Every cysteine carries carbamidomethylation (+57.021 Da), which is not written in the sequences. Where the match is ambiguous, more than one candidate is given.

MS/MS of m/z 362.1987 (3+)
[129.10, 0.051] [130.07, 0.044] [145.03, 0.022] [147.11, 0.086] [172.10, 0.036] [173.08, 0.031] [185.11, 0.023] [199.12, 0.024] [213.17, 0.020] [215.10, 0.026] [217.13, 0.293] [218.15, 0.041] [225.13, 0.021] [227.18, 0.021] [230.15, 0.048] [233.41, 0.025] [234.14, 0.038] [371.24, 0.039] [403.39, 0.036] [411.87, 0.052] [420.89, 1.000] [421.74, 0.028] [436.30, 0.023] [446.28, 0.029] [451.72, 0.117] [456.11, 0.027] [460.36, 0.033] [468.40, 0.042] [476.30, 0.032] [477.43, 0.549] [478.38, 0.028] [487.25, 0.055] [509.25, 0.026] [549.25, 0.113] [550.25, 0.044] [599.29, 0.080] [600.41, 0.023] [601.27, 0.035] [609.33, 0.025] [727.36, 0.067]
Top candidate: MLIQDIHSK
Probability correct: 99%
Could also be: -
PTMs: none
Intensity explained: 67%
Bonds covered: 8 of 8
Protein match: LPS biosynthesis protein WbpG (wbpG, Q6MME4)
Location: 214-222
Neutral mass: 1083.574 Da
Assignments: 129.10 [y1-18], 147.11 [y1], 217.13 [a2 or y2-17], 234.14 [y2], 371.24 [y3], 420.89 [y7(2+)], 477.43 [y8(2+)], 599.29 [y5], 600.41 [y5 isotope], 601.27 [b5], 727.36 [y6]

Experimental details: Sample conditions: organism: Bdellovibrio bacteriovorus; material: cells; extract: sucrose gradient top fraction (soluble cytosolic proteins); method: LTQ Orbitrap Velos, CID, 120 min stepped gradient. Protein cleavage by trypsin. The fragmentation method was CID. Low-resolution MS/MS; allow 0.5 m/z on fragment masses.